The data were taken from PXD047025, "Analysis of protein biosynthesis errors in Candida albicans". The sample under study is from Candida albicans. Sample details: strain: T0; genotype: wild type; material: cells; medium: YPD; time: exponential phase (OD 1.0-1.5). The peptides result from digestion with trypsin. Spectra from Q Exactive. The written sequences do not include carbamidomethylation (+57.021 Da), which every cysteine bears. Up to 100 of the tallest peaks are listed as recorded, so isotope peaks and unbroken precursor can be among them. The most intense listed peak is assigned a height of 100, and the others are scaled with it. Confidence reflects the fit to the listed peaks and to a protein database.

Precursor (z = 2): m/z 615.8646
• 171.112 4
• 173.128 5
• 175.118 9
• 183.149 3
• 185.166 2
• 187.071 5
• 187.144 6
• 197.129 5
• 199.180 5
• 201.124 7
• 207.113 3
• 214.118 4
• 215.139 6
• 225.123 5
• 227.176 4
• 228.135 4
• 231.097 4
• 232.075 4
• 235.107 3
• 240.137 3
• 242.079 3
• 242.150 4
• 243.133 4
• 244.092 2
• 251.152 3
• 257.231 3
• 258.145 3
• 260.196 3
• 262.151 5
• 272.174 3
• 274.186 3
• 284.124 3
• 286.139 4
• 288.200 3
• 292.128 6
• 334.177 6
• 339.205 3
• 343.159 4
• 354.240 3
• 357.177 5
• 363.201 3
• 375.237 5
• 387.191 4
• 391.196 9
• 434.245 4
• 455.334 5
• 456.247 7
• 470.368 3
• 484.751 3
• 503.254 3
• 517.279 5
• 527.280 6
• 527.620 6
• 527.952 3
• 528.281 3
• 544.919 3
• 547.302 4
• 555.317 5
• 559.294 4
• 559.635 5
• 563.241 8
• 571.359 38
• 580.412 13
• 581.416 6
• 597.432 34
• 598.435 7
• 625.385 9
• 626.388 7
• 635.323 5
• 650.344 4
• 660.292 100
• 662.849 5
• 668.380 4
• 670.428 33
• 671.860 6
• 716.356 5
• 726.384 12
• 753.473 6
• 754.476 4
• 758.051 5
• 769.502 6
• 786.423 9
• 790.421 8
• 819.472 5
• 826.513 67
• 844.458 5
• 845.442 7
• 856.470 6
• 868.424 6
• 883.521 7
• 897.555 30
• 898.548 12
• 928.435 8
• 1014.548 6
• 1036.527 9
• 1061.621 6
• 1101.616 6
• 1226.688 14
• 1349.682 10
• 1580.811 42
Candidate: GIYAGVVPVSLR 99%
Modifications: none
Molecular formula: C57H95N15O15
Cleavages seen: 9 of 11
From protein: Mitochondrial thiamine pyrophosphate carrier 1 (CTP1, A0A1D8PJV4)
Measured neutral mass: 1229.715 Da
Residues whose order the peaks leave open: G1-I2, P8-V9
Fragment ions:
- b2, 171.112
- y1, 175.118
- internal-AGV, 228.135
- y2, 288.200
- internal-YAG, 292.128
- b3, 334.177
- y3, 375.237
- y5, 571.359
- y6, 670.428
- y7, 769.502
- y8, 826.513
- y9, 897.555
Likely co-fragmented peptide: VNELVTEVGELPGDESR [z=3] - b2 214.118, y2 262.151, y3 391.196, b4 456.247, b5 555.317, y5 563.241, y6 660.292